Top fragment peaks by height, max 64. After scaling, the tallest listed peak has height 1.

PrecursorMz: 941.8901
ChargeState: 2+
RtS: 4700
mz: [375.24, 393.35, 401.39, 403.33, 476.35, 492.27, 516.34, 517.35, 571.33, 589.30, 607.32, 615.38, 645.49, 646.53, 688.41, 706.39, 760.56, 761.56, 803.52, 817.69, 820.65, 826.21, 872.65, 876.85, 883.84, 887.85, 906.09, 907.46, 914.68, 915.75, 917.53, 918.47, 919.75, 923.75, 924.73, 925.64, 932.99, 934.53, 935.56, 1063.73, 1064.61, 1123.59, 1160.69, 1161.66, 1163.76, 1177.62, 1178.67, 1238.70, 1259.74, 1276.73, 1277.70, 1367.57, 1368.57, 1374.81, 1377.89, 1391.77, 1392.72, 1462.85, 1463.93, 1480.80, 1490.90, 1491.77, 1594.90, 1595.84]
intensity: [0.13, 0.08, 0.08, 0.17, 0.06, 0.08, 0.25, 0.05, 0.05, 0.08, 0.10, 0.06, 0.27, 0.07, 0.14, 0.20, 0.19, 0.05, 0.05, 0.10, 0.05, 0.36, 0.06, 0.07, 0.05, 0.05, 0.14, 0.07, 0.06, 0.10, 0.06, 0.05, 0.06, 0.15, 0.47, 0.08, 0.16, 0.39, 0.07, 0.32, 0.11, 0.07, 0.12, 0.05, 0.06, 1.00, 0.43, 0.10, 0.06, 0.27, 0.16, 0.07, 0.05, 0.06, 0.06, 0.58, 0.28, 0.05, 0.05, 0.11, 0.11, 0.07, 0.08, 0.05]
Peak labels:
403.33: y3 +NNR
516.34: y4 +L
645.49: y5 +E
760.56: y6 +D
934.53: y7 +C[Propionamide]
1063.73: y8 +E
1177.62: y9 +N
1276.73: y10 +V
1391.77: y11 +D
1490.90: y12 +V
826.21: y13^2 +C[Carbamidomethyl]
393.35: b3 +MTC[Carbamidomethyl]
492.27: b4 +V
607.32: b5 +D
706.39: b6 +V
1123.59: b9 +NEC[Propionamide]
1238.70: b10 +D
1367.57: b11 +E
1480.80: b12 +L
1594.90: b13 +N
917.53: y7-NH3
1160.69: y9-NH3
1259.74: y10-NH3
1374.81: y11-NH3
375.24: b3-H2O
688.41: b6-H2O
803.52: b7-NH3
1462.85: b12-H2O
932.99: precursor-H2O^2
517.35: y4 M+1
646.53: y5 M+1
761.56: y6 M+1
935.56: y7 M+1
1064.61: y8 M+1
1161.66: y9-NH3 M+1
1178.67: y9 M+1
1277.70: y10 M+1
1368.57: b11 M+1
1392.72: y11 M+1
1463.93: b12-H2O M+1
1491.77: y12 M+1
1595.84: b13 M+1
ID: MTC[Carbamidomethyl]VDVNEC[Propionamide]DELNNR (prob. 90%)
Modifications: carbamidomethylation on C3 and propionamide on C9 | Formula: C72H119N23O30S3 | Precursor error: +0.1 ppm | Matched intensity: 78% | Bonds covered: 12 of 14 | Source protein: Latent-transforming growth factor beta-binding protein 1 (LTBP1, Q14766) | Protein positions: 1658-1672 | Species: Homo sapiens | Measured neutral mass: 1881.766 Da | Residues whose order the peaks leave open: M1-T2, N14-R15

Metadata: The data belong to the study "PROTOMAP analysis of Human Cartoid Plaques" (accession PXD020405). The biological source of the sample is Homo sapiens. Conditions of this sample: material: carotid atherosclerotic plaque tissue; clinical group: carotid atherosclerosis; method: SDS-PAGE in-gel tryptic digest, label-free LC-MS/MS; fraction: gel band 2. Enzyme: trypsin. Fragmentation was carried out by CID. The fragment scans are low resolution (about ±0.5 m/z).